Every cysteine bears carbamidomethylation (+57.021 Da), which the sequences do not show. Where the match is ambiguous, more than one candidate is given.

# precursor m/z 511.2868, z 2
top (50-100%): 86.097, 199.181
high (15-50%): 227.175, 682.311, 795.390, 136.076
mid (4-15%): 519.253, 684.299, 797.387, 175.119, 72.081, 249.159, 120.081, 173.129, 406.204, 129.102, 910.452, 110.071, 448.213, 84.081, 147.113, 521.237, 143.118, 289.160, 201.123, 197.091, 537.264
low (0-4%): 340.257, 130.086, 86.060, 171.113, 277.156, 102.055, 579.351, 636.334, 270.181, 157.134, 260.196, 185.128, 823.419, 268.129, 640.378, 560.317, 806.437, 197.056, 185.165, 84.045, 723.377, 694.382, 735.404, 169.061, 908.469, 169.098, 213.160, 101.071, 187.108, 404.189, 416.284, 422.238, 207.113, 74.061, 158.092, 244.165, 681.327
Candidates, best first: {"LLISFASDR": 0.98}
PTMs: none
Molecular formula: C46H76N12O14
Precursor error: -1.3 ppm
Matched intensity: 57%
Backbone bonds with an ion: 5 of 8
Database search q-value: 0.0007
Source protein: ATP-binding cassette sub-family C member 2 (ABCC2, Q92887)
Residues: 345-353
Species: Homo sapiens
Measured neutral mass: 1020.559 Da
Order not fixed by the main ion series: S4-F5, A6-D8
What each peak is:
mz,ion
86.097,imm(L/I)
120.081,imm(F)
158.092,y1-NH3+
173.129,int(IS-CO)
175.119,y1+
199.181,a2+
201.123,int(IS)
227.175,b2+
340.257,b3+
448.213,y4+
682.311,y6+
795.390,y7+
908.469,y8+

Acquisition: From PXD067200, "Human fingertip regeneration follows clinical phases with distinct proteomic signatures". Source species: Homo sapiens. The sample: material: wound fluid; clinical group: fingertip amputation wound; treatment: silicone finger cap. Proteins were cut into peptides with trypsin. Instrument for these spectra: Q Exactive HF.